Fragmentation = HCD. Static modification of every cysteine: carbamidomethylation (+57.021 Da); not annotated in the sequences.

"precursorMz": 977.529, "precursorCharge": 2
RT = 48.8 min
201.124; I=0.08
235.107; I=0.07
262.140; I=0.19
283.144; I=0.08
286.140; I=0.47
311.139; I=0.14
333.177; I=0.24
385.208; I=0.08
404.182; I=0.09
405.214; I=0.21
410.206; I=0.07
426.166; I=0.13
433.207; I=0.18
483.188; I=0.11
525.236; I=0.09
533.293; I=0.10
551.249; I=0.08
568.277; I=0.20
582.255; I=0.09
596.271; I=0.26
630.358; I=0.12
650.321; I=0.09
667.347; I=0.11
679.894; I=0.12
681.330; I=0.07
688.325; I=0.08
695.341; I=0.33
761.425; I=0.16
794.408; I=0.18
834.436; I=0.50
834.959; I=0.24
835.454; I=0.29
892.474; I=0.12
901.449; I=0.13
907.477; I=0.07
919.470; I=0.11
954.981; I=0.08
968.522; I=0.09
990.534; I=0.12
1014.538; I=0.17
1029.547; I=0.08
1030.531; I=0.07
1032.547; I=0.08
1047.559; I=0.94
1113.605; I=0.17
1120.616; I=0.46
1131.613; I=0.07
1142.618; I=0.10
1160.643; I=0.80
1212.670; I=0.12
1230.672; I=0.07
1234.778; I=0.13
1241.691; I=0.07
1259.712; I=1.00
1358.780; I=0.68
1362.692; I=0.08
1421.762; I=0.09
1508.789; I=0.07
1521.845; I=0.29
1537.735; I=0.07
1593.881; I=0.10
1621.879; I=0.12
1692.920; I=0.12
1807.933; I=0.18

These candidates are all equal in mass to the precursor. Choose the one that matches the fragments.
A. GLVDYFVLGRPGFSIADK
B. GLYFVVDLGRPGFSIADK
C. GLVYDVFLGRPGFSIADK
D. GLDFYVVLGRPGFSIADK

Selected: D, GLDFYVVLGRPGFSIADK. Matched b and y ion counts: 20 for A, 16 for B, 16 for C and 26 for D.

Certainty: secure
Annotated peaks: y2 262.140; y3 333.177; y5 533.293; y8 834.436; y9 990.534; y10 1047.559; y11 1160.643; y12 1259.712; y12++ 630.358; y13 1358.780; y13++ 679.894; y14 1521.845; y14++ 761.425; y15++ 834.959; y16++ 892.474; b3 286.140; b4 433.207; b5 596.271; b6 695.341; b7 794.408; b10 1120.616; b13 1421.762; b14 1508.789; b15 1621.879; b16 1692.920; b17 1807.933; y10-H2O 1029.547; y10-NH3 1030.531; y12-H2O 1241.691; a4 405.214; a5 568.277; a6 667.347; a15 1593.881; precursor-H2O++ 968.522; internal SI 201.124; internal FS 235.107; internal FY-CO 283.144; internal FY 311.139; internal FYV 410.206; internal DFY 426.166; internal DFYV 525.236; y15++ isotope 835.454